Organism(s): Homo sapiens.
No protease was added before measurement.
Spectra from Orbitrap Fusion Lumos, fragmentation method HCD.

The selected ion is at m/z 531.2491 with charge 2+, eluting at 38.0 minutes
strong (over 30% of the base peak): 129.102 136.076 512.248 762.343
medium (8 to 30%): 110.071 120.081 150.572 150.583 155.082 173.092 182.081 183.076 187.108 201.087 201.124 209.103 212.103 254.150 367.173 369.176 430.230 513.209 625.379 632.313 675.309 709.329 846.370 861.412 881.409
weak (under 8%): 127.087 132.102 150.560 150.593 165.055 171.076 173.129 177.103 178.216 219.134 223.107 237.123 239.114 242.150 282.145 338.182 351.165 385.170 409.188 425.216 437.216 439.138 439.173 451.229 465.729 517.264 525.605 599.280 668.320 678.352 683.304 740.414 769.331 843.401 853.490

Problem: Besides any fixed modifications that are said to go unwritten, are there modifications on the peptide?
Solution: None to report.

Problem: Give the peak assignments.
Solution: 182.081 is y_1 +Y, 338.182 is y_2 +R, 425.216 is y_3 +S, 512.248 is y_4 +S, 675.309 is y_5 +Y, 762.343 is y_6 +S, 861.412 is y_7 +V, 201.087 is b_2 +EA, 843.401 is y_7-H2O, 183.076 is b_2-H2O, 282.145 is b_3-H2O, 369.176 is b_4-H2O, 173.092 is a_2, 187.108 is VS internal, 136.076 is immonium Y

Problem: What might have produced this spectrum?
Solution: EAVSYSSRY
Chance of being right: 0.99

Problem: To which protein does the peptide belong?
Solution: Renalase (RNLS, Q5VYX0), residues 186 to 194.

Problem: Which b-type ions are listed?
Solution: b2.

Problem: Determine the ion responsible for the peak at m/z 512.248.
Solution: At m/z 512.248 the ion is y_4, which denotes the last 4 residues (SSRY), charge 1+.